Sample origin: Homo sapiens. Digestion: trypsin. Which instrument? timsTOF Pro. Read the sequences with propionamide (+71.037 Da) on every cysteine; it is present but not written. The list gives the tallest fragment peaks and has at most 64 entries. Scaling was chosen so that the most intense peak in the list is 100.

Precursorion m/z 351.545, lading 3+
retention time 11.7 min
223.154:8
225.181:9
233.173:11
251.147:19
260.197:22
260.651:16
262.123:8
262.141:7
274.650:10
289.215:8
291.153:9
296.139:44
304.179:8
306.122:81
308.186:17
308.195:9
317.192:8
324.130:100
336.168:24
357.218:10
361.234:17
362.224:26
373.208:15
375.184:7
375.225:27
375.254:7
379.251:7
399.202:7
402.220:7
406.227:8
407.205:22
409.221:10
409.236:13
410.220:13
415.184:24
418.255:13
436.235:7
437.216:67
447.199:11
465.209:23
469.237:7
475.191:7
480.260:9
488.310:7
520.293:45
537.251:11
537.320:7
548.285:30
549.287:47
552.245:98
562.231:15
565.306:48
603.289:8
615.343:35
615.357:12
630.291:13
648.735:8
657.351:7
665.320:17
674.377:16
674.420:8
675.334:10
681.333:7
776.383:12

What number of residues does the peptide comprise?
Peptide length = 9 residues.

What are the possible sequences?
KIHGEIDIK
Confidence: 0.99
Runners-up: nothing close

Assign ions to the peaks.
260.197 (y2), 375.225 (y3), 488.310 (y4), 674.377 (y6), 406.227 (y7++), 379.251 (b3), 565.306 (b5), 357.218 (y3-H2O), 657.351 (y6-NH3), 361.234 (b3-H2O), 362.224 (b3-NH3), 418.255 (b4-H2O), 548.285 (b5-NH3), 274.650 (b5-NH3++), 776.383 (b7-NH3), 537.320 (a5), 306.122 (internal-HGE-H2O), 324.130 (internal-HGE), 415.184 (internal-GEID), 437.216 (internal-IHGE)

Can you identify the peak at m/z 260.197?
Ion: y2. m/z: 260.197. Corresponds to the last 2 residues (IK), charge 1+.

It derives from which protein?
Synapsin-1 (SYN1, P17600), residues 134 to 142.